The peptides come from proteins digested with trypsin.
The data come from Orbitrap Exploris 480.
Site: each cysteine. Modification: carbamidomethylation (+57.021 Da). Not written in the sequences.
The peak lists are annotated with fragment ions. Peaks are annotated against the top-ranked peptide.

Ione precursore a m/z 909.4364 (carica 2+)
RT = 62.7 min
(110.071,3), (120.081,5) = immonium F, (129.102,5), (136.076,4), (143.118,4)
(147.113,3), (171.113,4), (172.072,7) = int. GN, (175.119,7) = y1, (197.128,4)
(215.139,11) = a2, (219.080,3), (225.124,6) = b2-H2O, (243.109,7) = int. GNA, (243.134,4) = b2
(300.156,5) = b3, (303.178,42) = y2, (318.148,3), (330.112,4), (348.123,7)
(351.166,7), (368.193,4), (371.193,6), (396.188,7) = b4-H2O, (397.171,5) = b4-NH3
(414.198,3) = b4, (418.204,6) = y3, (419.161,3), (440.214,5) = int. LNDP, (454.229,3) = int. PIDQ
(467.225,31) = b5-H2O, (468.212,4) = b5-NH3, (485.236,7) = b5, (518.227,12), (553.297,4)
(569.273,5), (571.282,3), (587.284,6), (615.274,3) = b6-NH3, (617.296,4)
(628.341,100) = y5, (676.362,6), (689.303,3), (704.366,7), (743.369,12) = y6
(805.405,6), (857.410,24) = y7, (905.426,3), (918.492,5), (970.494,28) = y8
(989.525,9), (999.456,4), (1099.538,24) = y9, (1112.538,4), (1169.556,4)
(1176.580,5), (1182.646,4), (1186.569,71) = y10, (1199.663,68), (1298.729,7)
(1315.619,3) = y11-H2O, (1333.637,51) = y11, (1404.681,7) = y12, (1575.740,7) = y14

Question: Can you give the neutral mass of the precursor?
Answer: A neutral mass of 1816.858 Da follows from (m/z − 1.00728) × 2.

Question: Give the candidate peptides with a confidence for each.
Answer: ELGNAFSELNDPIDQR, probability 0.99
Further peaks fit a co-eluting peptide: AVEAM(+15.99)VPIAIESGINSAK/2 at m/z 908.48, with y1 147.113, b2 171.113, b4 371.193, b5 518.227, b6 617.296, y7 676.362, y8 805.405, y9 918.492, y10 989.525, y12 1199.663, y13 1298.729